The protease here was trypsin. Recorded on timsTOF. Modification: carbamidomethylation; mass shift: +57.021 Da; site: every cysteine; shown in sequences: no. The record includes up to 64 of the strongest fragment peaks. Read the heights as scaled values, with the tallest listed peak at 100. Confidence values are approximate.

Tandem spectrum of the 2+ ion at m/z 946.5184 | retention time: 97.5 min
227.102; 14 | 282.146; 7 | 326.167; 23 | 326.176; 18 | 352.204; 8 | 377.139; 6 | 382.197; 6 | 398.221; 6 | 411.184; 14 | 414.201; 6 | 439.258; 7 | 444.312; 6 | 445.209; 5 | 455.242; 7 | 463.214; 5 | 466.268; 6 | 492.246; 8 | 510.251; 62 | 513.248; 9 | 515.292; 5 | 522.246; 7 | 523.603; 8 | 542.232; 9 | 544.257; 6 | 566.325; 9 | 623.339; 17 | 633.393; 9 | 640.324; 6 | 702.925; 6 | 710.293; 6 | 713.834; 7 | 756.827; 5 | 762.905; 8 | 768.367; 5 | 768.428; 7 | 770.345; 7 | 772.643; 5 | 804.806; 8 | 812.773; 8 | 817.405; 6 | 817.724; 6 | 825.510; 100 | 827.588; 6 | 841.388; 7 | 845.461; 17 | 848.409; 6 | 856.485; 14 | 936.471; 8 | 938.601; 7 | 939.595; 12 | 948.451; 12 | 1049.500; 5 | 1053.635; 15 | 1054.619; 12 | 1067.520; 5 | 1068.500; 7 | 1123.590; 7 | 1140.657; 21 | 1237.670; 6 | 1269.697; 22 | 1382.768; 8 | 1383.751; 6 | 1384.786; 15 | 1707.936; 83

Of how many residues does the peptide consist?
Number of residues: 18.

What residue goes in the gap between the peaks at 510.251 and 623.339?
Gap of 113.088 observed, consistent with residue mass 113.084 for leucine or isoleucine (L/I).

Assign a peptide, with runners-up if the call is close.
(+42.01)-AAPEVLESDLPNAVALLK
Chance of being right: 0.99
Alternatives: nothing close

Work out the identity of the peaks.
[(227.10, "internal PE"), (282.15, "b(3)"), (326.17, "internal PEV"), (411.18, "b(4)"), (444.31, "y(4)"), (492.25, "b(5)-H2O"), (510.25, "b(5)"), (566.33, "internal PNAVAL"), (623.34, "b(6)"), (825.51, "y(8)"), (845.46, "y(16)-H2O²⁺"), (938.60, "y(9)"), (1049.50, "b(10)-H2O"), (1053.64, "y(10)"), (1067.52, "b(10)"), (1140.66, "y(11)"), (1269.70, "y(12)"), (1382.77, "y(13)"), (1707.94, "y(16)")]